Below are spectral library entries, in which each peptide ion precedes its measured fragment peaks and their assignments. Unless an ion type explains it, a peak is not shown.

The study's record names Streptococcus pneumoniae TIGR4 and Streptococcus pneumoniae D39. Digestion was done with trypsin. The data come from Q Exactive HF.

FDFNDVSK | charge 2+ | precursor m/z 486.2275
72.082; 5 (Imm-V)
84.081; 5 (Imm-K-NH3)
120.081; 100 (Imm-F)
129.101; 8 (y1-H2O)
130.087; 4 (y1-NH3)
147.113; 4 (y1)
187.107; 2 (internal-VS)
216.135; 2 (y2-H2O)
230.078; 4 (internal-ND)
234.145; 12 (y2)
235.111; 18 (a2)
262.121; 2 (internal-FN)
263.103; 11 (b2)
329.144; 2 (internal-NDV)
333.216; 5 (y3)
377.146; 11 (internal-DFN)
448.236; 6 (y4)
562.286; 3 (y5)
709.354; 3 (y6)
824.375; 3 (y7)
Est. probability: 0.99

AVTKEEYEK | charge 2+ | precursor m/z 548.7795
84.081; 31 (Imm-K-NH3)
129.103; 70 (y1-H2O)
130.086; 32 (y1-NH3)
136.077; 13 (Imm-Y)
143.118; 100 (a2)
147.112; 37 (y1)
171.111; 23 (b2)
230.150; 20 (internal-TK)
276.158; 12 (y2)
463.725; 13 (y7^2+)
488.229; 14 (internal-TKEE)
697.300; 21 (y5)
926.442; 18 (y7)
Est. probability: 0.98

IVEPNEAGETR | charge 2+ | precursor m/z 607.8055
86.096; 61 (Imm-L/I)
158.094; 13 (y1-NH3)
175.119; 43 (y1)
185.165; 100 (a2)
213.160; 68 (b2)
244.094; 15 (internal-NE)
276.165; 26 (y2)
437.206; 22 (y8^2+)
462.227; 27 (y4)
533.263; 30 (y5)
662.314; 13 (y6)
776.350; 14 (y7)
873.406; 70 (y8)
Est. probability: 0.99